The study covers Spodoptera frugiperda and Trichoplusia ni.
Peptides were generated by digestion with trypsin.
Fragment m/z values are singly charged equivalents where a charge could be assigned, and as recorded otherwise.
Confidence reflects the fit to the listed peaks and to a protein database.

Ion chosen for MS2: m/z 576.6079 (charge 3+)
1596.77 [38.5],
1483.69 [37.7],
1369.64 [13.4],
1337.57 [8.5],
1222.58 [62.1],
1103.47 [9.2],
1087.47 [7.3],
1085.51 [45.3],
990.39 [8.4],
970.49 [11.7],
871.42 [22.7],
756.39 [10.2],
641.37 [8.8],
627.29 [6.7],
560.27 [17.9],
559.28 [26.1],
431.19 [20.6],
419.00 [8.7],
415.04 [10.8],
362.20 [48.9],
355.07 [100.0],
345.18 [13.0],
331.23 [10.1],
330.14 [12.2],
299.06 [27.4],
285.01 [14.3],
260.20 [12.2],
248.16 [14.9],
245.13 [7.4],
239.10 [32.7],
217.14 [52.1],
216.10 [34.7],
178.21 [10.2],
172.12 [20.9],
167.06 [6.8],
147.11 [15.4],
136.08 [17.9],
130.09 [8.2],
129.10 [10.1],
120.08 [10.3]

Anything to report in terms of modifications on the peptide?
The answer is no.

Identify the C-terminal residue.
Residue: lysine (K).

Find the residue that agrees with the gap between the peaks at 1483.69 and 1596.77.
The two peaks differ by 113.08; this matches leucine or isoleucine (L/I), residue mass 113.08.

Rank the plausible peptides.
MLNFHDVDDFYALK
P(correct): 99%

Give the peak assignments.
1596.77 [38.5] y13,
1483.69 [37.7] y12,
1369.64 [13.4] y11,
1337.57 [8.5] ?,
1222.58 [62.1] y10,
1103.47 [9.2] ?,
1087.47 [7.3] ?,
1085.51 [45.3] y9,
990.39 [8.4] ?,
970.49 [11.7] y8,
871.42 [22.7] y7,
756.39 [10.2] y6,
641.37 [8.8] y5,
627.29 [6.7] ?,
560.27 [17.9] ?,
559.28 [26.1] ?,
431.19 [20.6] ?,
419.00 [8.7] ?,
415.04 [10.8] ?,
362.20 [48.9] ?,
355.07 [100.0] ?,
345.18 [13.0] ?,
331.23 [10.1] y3,
330.14 [12.2] ?,
299.06 [27.4] ?,
285.01 [14.3] ?,
260.20 [12.2] y2,
248.16 [14.9] ?,
245.13 [7.4] b2,
239.10 [32.7] ?,
217.14 [52.1] a2,
216.10 [34.7] ?,
178.21 [10.2] ?,
172.12 [20.9] ?,
167.06 [6.8] ?,
147.11 [15.4] y1,
136.08 [17.9] imm. Y,
130.09 [8.2] y1-NH3,
129.10 [10.1] y1-H2O,
120.08 [10.3] imm. F

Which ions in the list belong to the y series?
y1, y2, y3, y5, y6, y7, y8, y9, y10, y11, y12 and y13.